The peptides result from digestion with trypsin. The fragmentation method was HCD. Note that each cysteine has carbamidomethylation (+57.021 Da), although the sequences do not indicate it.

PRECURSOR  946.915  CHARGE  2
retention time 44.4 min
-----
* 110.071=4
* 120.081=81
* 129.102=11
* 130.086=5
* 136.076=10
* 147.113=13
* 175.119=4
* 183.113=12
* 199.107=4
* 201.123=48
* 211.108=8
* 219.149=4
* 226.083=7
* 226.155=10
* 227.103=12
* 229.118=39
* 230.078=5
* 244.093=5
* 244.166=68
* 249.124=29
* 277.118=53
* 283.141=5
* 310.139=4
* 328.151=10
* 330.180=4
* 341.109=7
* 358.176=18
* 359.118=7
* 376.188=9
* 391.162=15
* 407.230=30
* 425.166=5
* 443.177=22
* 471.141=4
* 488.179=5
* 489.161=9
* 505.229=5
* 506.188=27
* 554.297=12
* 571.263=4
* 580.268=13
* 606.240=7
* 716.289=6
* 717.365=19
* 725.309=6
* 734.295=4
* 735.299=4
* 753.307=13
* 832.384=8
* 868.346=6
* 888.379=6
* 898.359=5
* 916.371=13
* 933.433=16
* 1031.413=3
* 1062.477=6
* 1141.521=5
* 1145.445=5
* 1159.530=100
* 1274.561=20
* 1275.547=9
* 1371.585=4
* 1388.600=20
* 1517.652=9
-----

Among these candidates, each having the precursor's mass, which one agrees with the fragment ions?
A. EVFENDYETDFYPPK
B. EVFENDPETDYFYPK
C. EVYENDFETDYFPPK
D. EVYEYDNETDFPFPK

It's B: EVFENDPETDYFYPK.

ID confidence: 99%
Assigned peaks:
- y1+, 147.113
- y2+, 244.166
- y3+, 407.230
- y4+, 554.297
- y5+, 717.365
- y6+, 832.384
- y7+, 933.433
- y8+, 1062.477
- y9+, 1159.530
- y9++, 580.268
- y10+, 1274.561
- y11+, 1388.600
- y12+, 1517.652
- b2+, 229.118
- b3+, 376.188
- b4+, 505.229
- b6+, 734.295
- y1-H2O+, 129.102
- y1-NH3+, 130.086
- y2-H2O+, 226.155
- y9-H2O+, 1141.521
- y9-H2O++, 571.263
- y11-NH3+, 1371.585
- b2-H2O+, 211.108
- b3-H2O+, 358.176
- b6-H2O+, 716.289
- a2+, 201.123
- internal-PE-CO, 199.107
- internal-EN-H2O, 226.083
- internal-PE, 227.103
- internal-ND, 230.078
- internal-EN, 244.093
- internal-FE-CO, 249.124
- internal-FE, 277.118
- internal-PET-H2O, 310.139
- internal-PET, 328.151
- internal-END-H2O, 341.109
- internal-END, 359.118
- internal-FEN, 391.162
- internal-DPET, 443.177
- internal-FEND, 506.188
- internal-PETDY, 606.240
- internal-PETDYF, 753.307
- immonium F, 120.081
- immonium Y, 136.076